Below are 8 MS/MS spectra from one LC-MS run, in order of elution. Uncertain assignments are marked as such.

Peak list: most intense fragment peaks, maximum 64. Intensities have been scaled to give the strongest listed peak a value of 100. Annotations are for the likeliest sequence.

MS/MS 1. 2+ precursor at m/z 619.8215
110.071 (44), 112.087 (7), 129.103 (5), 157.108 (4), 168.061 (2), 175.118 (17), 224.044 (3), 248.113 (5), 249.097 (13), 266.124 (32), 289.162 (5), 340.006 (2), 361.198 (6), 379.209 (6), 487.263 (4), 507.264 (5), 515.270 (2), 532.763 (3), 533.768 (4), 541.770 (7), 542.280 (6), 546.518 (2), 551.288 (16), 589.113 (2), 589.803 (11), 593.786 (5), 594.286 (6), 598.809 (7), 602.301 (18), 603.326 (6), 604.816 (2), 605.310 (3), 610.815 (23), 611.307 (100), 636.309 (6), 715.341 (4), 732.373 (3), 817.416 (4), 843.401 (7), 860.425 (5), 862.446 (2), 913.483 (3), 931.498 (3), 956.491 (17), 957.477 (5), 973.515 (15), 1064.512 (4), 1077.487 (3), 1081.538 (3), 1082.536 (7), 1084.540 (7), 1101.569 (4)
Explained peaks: 611.307: p-NH3++ | 110.071: H immonium | 266.124: b2 | 610.815: p-H2O++ | 175.118: y1 | 956.491: y8-NH3 | 551.288: y9++ | 973.515: y8 | 249.097: b2-NH3 | 112.087: R-NH3 immonium | 843.401: y7-NH3 | 1084.540: y9-NH3 | 361.198: b3-H2O | 542.280: y9-H2O++ | 636.309: b5 | 603.326: y5 | 379.209: b3 | 860.425: y7 | 507.264: b4 | 289.162: y2 | 248.113: b2-H2O | 1064.512: b9 | 715.341: y6-NH3 | 487.263: y8++ | 157.108: y1-H2O | 1101.569: y9 | 532.763: b9++ | 732.373: y6 | 515.270: y4-NH3
Interpretation: HQLQEASRNR [near certain]

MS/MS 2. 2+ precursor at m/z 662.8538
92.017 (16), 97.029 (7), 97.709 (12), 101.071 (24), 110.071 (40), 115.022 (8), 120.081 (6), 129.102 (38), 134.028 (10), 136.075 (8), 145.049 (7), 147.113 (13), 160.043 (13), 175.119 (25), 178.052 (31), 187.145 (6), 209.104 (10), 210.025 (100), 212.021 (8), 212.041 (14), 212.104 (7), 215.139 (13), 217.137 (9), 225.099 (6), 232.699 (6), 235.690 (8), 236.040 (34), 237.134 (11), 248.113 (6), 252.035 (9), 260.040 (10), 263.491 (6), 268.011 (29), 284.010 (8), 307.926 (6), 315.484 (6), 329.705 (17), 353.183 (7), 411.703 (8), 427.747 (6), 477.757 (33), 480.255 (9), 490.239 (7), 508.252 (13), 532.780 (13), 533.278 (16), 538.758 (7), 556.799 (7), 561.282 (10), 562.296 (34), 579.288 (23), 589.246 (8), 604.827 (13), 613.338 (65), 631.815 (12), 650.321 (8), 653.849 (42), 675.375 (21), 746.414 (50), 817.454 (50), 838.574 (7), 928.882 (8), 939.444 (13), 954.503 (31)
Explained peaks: 746.414: y8 | 817.454: y9 | 653.849: p-H2O++ | 110.071: H immonium | 562.296: y6 | 477.757: y10++ | 954.503: y10 | 175.119: y1 | 101.071: Q immonium | 579.288: b5 | 675.375: y7 | 533.278: y11-NH3++ | 215.139: a2 | 532.780: y11-H2O++ | 508.252: b4 | 561.282: b5-H2O | 480.255: a4 | 650.321: b6 | 490.239: b4-H2O | 353.183: b3-H2O
Interpretation: ELQHAALGGTATR [near certain]

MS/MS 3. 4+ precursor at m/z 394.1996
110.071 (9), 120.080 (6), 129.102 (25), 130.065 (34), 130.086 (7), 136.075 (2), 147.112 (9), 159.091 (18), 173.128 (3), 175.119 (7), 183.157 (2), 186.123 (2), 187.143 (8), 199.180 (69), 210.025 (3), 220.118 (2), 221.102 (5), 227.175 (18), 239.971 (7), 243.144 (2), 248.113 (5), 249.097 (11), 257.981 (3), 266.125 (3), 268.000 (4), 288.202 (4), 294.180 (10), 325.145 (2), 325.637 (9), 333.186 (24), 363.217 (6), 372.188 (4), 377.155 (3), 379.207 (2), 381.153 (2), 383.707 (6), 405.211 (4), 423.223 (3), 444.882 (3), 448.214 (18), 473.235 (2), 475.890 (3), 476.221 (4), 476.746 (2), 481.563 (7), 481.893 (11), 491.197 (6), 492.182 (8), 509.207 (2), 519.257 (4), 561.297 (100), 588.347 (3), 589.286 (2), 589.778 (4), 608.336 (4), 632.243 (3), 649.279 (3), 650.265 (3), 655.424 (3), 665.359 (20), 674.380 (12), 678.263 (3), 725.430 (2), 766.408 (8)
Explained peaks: 333.186: y5++ | 665.359: y5 | 766.408: y6 | 175.119: y1 | 383.707: y6++ | 372.188: int. KGAD | 476.746: y8++ | 136.075: Y immonium
Interpretation: LYC(cam)KGADTVIYDR [likely]

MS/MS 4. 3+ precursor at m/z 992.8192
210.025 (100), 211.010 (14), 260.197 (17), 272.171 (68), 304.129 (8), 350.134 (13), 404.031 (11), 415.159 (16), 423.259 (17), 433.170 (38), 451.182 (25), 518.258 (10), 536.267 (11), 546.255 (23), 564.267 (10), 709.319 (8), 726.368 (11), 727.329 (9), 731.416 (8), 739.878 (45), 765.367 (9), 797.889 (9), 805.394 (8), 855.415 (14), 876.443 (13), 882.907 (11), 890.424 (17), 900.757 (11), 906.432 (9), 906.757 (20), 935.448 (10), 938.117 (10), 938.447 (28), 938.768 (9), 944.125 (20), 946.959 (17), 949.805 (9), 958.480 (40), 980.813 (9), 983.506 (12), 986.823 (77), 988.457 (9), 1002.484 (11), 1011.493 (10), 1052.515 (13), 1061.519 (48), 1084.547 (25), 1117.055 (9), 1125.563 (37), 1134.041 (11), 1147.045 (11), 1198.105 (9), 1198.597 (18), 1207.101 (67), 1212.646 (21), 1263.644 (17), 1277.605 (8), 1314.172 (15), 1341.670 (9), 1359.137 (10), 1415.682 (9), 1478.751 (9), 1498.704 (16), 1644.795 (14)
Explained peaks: 986.823: p-H2O+++ | 1207.101: y20++ | 1061.519: b18++ | 739.878: y12++ | 433.170: b4-H2O | 1125.563: y19++ | 1084.547: b9 | 451.182: b4 | 546.255: b5-H2O | 1212.646: y10 | 1198.597: y20-NH3++ | 890.424: y15++ | 1263.644: y21++ | 260.197: y2 | 946.959: b16++ | 423.259: y3 | 1498.704: b13 | 1314.172: y22++ | 855.415: b7 | 876.443: y22+++ | 350.134: b3 | 1052.515: b18-H2O++ | 983.506: y8 | 882.907: b15++ | 1002.484: y17-NH3++ | 726.368: y6 | 564.267: b5 | 1359.137: b23++ | 1117.055: b19-H2O++ | 1478.751: y12 | 727.329: b6 | 1415.682: b24++ | 1198.105: y20-H2O++ | 949.805: y24+++ | 709.319: b6-H2O | 1277.605: b22++
Interpretation: EGYTIYKTQLGEDHEKTKESSEYLK [near certain]

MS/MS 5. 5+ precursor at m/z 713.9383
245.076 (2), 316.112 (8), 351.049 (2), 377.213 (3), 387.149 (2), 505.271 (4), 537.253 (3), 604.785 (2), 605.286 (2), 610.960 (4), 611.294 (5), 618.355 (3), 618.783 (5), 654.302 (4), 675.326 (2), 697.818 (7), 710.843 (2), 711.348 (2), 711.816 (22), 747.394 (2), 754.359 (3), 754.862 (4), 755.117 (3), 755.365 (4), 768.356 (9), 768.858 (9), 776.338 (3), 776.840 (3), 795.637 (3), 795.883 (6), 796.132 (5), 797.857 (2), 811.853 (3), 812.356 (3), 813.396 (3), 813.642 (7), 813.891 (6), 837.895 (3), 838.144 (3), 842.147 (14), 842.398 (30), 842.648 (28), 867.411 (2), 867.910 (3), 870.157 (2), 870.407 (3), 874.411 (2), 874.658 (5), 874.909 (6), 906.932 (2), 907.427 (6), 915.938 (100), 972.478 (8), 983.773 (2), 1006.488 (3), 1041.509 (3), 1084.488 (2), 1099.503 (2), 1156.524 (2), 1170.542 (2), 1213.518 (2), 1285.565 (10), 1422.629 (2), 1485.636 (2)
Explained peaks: 915.938: y15++ | 316.112: b3 | 972.478: y16++ | 907.427: y15-NH3++ | 611.294: y15+++ isotope | 505.271: y4 | 610.960: y15+++ | 618.355: y5 | 812.356: b14++ isotope | 867.910: y14++ isotope | 811.853: b14++ | 377.213: y3 | 867.411: y14++ | 906.932: y15-H2O++ | 747.394: y6 | 387.149: b4 | 1485.636: b13
Interpretation: AEDAYTSRLGYEEHIPGQTRDWNEELQTTR [very likely]

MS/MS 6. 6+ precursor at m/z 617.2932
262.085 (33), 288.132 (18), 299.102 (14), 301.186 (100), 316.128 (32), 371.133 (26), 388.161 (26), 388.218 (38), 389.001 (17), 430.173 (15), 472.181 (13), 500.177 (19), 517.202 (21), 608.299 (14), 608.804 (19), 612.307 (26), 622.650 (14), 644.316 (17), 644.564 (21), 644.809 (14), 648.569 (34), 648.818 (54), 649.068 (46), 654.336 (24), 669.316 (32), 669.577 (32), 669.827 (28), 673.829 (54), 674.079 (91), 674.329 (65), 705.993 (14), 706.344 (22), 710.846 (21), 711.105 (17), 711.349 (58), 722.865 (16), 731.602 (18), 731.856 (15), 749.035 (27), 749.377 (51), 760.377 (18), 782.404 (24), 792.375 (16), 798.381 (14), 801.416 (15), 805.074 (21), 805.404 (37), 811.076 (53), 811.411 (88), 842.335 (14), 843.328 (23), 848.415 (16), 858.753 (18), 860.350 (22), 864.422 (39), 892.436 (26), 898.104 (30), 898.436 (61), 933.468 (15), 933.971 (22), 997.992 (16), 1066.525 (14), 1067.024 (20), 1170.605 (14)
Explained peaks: 301.186: y3 | 811.411: y22+++ isotope | 898.436: y24+++ isotope | 711.349: y19+++ | 811.076: y22+++ | 864.422: y23+++ | 388.218: y4 | 898.104: y24+++ | 749.035: y20+++ | 612.307: y6 | 371.133: b3-NH3 | 388.161: b3 | 654.336: y12++ | 843.328: b8-NH3 | 860.350: b8 | 933.971: y17++ isotope | 517.202: b4 | 1067.024: y19++ isotope | 500.177: b4-NH3 | 997.992: y18++ | 722.865: y13++ | 848.415: y15++ | 933.468: y17++ | 430.173: int. NWE | 1066.525: y19++ | 1170.605: y11 | 842.335: b8-H2O | 622.650: y17+++
Interpretation: SNWEAGNTFTC(cam)SVLHEGLHNHHTEKSLSHSPGK [near certain]

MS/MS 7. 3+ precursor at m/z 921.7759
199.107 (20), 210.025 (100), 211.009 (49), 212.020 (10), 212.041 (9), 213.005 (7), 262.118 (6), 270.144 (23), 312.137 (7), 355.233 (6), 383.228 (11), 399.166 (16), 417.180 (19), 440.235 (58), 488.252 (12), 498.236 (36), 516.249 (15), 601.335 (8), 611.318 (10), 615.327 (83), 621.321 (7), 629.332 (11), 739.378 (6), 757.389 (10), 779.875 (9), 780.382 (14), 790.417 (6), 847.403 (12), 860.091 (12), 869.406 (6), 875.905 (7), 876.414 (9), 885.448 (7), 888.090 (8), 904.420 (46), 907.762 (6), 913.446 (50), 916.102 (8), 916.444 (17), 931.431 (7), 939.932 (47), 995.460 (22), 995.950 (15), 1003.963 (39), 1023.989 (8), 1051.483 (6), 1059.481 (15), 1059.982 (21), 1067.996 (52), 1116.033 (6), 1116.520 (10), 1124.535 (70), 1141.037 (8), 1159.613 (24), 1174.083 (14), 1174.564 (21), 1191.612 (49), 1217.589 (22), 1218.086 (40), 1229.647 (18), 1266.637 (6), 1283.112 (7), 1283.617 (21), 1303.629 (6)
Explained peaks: 615.327: y11++ | 1124.535: y21++ | 440.235: y3 | 1067.996: y20++ | 939.932: y18++ | 904.420: y17++ | 1218.086: y23++ isotope | 1003.963: y19++ | 498.236: b5-H2O | 1217.589: y23++ | 995.460: y19-NH3++ | 1059.982: y20-NH3++ isotope | 1283.617: y24++ isotope | 199.107: b2 | 417.180: b4 | 1229.647: y11 | 916.444: p-NH3+++ isotope | 399.166: b4-H2O | 516.249: b5 | 1059.481: y20-NH3++ | 1174.083: y22++ | 847.403: y15++ | 488.252: a5 | 629.332: b6 | 611.318: b6-H2O | 757.389: b7 | 876.414: y16++ isotope | 601.335: a6 | 916.102: p-NH3+++ | 888.090: y25+++ | 1283.112: y24++ | 312.137: b3-H2O | 875.905: y16++ | 931.431: y18-NH3++ | 885.448: b8 | 739.378: b7-H2O | 1116.033: y21-NH3++
Interpretation: TPMSVLQQAGGSMMDGPGPRIPDHQR [very likely]

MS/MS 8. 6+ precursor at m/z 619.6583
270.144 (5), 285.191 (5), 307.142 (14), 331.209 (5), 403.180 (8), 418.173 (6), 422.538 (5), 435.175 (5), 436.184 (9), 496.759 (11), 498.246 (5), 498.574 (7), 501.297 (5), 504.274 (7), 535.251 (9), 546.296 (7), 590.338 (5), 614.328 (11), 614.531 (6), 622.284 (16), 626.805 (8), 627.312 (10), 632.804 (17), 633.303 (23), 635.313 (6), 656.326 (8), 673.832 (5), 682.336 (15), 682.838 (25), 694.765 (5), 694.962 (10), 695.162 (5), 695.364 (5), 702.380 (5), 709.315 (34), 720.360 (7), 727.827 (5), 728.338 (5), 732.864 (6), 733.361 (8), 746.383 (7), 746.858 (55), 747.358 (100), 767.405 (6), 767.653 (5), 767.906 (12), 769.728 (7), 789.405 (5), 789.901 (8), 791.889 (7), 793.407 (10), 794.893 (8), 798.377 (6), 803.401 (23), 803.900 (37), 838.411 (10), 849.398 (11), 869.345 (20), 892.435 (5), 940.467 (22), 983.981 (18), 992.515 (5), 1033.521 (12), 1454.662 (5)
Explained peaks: 940.467: y17++ | 983.981: y18++ | 1033.521: y19++ | 767.906: b15++ | 849.398: y7 | 627.312: y17+++ | 793.407: y23+++ | 656.326: y18+++ | 626.805: y11++ | 769.728: y22+++ | 791.889: y14++ | 720.360: y6 | 727.827: y13++ | 695.364: b13-NH3++ | 1454.662: y13
Interpretation: LMSTVDPKLNHVAAGLVSPSLKSDTSSKEIEEAMK [very likely]
Looks chimeric with: HRVLNDRDEEVELC(cam)SSVEC(cam)K/4 at m/z 619.29, with 307.142: y2 | 436.184: y3 | 535.251: y4 | 622.284: y5 | 709.315: y6 | 869.345: y7

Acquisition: Organisms in this study: Homo sapiens and Mus musculus. The enzyme used for digestion was trypsin. The instrument was Q Exactive.